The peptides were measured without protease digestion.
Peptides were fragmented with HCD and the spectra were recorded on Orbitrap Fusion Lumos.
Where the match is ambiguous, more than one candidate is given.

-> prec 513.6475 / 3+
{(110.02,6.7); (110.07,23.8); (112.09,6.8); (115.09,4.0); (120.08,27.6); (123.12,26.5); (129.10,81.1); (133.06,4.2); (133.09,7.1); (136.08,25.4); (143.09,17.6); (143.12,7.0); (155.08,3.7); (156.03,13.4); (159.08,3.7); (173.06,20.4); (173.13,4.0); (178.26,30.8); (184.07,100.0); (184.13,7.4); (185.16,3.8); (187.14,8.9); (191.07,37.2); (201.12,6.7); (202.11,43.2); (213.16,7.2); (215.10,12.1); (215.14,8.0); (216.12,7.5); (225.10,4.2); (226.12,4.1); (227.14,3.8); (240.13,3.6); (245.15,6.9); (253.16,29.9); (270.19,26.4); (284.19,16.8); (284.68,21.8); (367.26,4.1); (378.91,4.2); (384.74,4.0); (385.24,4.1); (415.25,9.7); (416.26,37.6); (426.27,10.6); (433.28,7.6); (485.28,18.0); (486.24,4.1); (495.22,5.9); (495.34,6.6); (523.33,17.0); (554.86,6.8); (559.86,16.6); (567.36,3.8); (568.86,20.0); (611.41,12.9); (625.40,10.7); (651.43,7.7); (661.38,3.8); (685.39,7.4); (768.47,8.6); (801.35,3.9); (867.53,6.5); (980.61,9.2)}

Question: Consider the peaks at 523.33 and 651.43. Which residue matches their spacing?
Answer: The observed gap, 128.10, agrees with the residue mass of lysine (K), 128.09.

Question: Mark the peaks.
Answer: 112.09 immonium R-17, 173.06 y2-18, 191.07 y2, 253.16 b2-17, 270.19 b2, 415.25 int. LTLS, 433.28 b8(2+), 495.34 a5, 523.33 b5, 559.86 b11-18(2+), 568.86 b11(2+), 625.40 b12(2+), 651.43 b6

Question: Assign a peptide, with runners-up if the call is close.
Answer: LRPGVKLTLSALVDG, 0.99

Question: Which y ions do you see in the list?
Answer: y2.